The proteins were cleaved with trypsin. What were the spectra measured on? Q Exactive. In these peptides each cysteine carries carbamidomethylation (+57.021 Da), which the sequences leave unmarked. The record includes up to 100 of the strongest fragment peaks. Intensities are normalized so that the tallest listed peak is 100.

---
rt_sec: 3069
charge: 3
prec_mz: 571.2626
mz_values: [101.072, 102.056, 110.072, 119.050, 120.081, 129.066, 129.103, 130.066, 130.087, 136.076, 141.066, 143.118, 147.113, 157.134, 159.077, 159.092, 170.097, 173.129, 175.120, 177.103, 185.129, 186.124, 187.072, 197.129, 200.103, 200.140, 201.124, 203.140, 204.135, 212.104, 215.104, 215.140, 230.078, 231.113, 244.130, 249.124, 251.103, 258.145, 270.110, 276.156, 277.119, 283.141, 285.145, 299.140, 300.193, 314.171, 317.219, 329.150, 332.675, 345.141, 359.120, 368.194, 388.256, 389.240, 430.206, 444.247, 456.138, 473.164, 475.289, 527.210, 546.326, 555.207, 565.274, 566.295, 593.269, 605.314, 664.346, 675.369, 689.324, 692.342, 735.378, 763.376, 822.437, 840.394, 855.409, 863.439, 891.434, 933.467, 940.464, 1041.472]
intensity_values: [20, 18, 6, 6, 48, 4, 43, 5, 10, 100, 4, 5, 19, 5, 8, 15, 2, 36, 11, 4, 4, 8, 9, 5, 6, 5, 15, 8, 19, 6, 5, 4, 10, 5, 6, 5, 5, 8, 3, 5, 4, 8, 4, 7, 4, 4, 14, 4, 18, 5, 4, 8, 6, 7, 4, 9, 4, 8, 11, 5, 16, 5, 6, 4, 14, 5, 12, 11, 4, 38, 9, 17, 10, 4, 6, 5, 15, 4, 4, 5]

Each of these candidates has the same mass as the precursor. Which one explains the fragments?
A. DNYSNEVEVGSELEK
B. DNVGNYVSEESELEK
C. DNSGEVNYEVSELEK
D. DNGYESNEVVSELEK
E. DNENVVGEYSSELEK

E, DNENVVGEYSSELEK.

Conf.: 0.99
Peak identities:
102.06 → E immonium
129.10 → y1-H2O
130.07 → y2-NH3++
130.09 → y1-NH3
136.08 → Y immonium
147.11 → y1
230.08 → b2
258.15 → y2-H2O
276.16 → y2
359.12 → b3
389.24 → y3
456.14 → b4-NH3
473.16 → b4
555.21 → b5-NH3
605.31 → y5
692.34 → y6
855.41 → y7
1041.47 → y9